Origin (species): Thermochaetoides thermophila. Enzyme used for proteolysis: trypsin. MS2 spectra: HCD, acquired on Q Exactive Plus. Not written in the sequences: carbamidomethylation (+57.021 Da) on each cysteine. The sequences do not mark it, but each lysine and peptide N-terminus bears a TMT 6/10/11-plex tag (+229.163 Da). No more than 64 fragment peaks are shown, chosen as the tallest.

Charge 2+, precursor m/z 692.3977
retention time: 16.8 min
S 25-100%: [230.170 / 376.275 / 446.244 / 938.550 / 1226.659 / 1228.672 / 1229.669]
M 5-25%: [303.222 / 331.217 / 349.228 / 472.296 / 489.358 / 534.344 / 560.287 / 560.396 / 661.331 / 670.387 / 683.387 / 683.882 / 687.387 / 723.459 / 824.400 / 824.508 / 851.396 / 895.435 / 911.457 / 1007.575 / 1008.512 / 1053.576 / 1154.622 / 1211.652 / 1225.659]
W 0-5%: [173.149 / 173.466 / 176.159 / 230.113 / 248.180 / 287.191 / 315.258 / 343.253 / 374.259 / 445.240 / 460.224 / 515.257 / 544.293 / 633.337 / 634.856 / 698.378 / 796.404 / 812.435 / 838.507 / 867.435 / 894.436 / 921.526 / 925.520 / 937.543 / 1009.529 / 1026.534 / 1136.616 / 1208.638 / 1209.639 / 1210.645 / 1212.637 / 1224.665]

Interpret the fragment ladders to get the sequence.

Precursor neutral mass is 1382.781 Da (m/z 692.3977, charge state 2+).

y-ion series, C-terminus onward, starting at 19.018 (water plus a proton):
y1 376.275: +357.257 = K(+229.16)
y2 489.358: +113.083 = L/I
y3 560.396: +71.038 = A
y4 723.459: +163.063 = Y
y5 824.508: +101.049 = T
y6 938.550: +114.042 = N
y7 1053.576: +115.026 = a mass that would fit D
Subtract the last y ion from the whole peptide (MH+): 330.21 = T with the terminal +229.16

Reading the b ions from the N-terminus, with a proton (1.007) as the start:
b1 331.217: +330.210 = T with the terminal +229.16
b2 446.244: +115.027 = a mass that would fit D
b3 560.287: +114.043 = N
b4 661.331: +101.044 = T
b5 824.400: +163.069 = Y
b6 895.435: +71.035 = A
b7 1008.512: +113.077 = L/I
From: last b ion; to: whole peptide (MH+ - H2O); difference: 357.27 = K(+229.16)

Partial sequence: T{115.027}NTYALK. Mass does not tell L from I, so L stands for either.

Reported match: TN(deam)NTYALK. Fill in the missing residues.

N(deam) weighs 115.027, for the gap of 115.027.
Total: 1382.781 Da calculated, 1382.781 Da from the precursor.

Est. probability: 99%
Matched peaks:
- 376.275: y1
- 489.358: y2
- 560.396: y3
- 723.459: y4
- 824.508: y5
- 938.550: y6
- 1053.576: y7
- 331.217: b1
- 446.244: b2
- 560.287: b3
- 661.331: b4
- 824.400: b5
- 895.435: b6
- 1008.512: b7
- 921.526: y6-NH3
- 303.222: a1
- 633.337: a4
- 796.404: a5
- 867.435: a6
- 683.387: prec-H2O^2
- 683.882: prec-NH3^2
- 230.170: tag ion